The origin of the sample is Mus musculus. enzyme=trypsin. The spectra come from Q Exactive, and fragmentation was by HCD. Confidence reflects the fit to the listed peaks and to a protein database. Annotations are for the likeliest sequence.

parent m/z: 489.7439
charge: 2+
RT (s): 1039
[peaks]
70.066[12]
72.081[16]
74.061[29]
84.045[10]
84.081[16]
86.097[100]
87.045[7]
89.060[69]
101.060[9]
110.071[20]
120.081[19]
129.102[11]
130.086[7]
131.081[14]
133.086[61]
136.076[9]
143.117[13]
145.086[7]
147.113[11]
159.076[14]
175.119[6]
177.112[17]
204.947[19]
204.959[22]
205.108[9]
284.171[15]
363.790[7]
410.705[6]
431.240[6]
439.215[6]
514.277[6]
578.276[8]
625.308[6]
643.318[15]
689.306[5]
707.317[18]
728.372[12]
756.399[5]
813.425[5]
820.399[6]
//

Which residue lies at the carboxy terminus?
It is lysine (K).

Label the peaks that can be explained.
147.113 (y1 +K), 284.171 (y2 +H), 431.240 (y3 +F), 578.276 (y4 +M[+15.9949]), 707.317 (y5 +E), 820.399 (y6 +I), 410.705 (y6++), 439.215 (y7++ +G), 159.076 (b2 +TG), 129.102 (y1-H2O), 130.086 (y1-NH3), 514.277 (y4-CH4SO), 643.318 (y5-CH4SO), 689.306 (y5-H2O), 756.399 (y6-CH4SO), 813.425 (y7-CH4SO), 74.061 (a1), 131.081 (a2), 84.045 (Imm-E-H2O), 84.081 (Imm-K-NH3), 86.097 (Imm-L/I), 110.071 (Imm-H), 120.081 (Imm-F)

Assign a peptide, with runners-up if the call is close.
  TGIEM[+15.9949]FHK, 0.90

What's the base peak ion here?
m/z 86.097 is due to Imm-L/I, that is, the immonium ion of leucine or isoleucine.

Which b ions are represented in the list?
b2.

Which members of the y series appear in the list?
y1, y2, y3, y4, y5, y6 and y7.

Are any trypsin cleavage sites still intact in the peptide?
Zero.